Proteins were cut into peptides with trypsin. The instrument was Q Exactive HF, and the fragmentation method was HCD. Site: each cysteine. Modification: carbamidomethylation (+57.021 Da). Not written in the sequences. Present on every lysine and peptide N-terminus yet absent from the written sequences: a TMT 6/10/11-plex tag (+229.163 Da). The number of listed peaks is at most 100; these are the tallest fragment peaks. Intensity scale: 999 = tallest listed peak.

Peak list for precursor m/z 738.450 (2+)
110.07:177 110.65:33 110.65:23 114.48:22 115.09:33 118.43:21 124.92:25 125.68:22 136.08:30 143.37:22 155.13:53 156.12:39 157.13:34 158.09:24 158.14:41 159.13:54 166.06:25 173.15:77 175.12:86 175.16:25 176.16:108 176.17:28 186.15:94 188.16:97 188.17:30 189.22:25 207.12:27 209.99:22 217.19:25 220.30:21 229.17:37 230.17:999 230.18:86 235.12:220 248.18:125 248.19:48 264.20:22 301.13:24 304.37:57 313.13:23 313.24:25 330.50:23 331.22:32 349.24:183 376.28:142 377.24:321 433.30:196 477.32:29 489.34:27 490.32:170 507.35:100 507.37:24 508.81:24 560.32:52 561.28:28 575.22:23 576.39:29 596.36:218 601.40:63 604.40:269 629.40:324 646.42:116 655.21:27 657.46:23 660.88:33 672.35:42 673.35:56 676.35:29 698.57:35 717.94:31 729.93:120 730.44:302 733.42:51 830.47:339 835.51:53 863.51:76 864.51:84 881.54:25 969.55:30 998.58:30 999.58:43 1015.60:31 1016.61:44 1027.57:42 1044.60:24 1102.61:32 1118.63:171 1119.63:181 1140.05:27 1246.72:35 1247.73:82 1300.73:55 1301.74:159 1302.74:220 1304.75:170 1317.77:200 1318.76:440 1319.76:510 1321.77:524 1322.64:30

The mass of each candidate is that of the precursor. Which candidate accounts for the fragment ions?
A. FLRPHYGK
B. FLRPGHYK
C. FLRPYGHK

Candidate A: FLRPHYGK. b and y ions matched to peaks: 8 for A, 6 for B and 6 for C.

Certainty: near certain, 99%
Marked peaks: 110.07 [Imm-H] | 136.08 [Imm-Y] | 230.17 [intact tag] | 349.24 [a(1)] | 376.28 [y(1)] | 377.24 [b(1)] | 433.30 [y(2)] | 490.32 [b(2)] | 596.36 [y(3)] | 629.40 [b(3)-NH3] | 646.42 [b(3)] | 729.93 [parent-NH3^2+] | 733.42 [y(4)] | 830.47 [y(5)] | 863.51 [b(5)-NH3] | 864.51 [b(5)-NH3 iso1] | 969.55 [y(6)-NH3]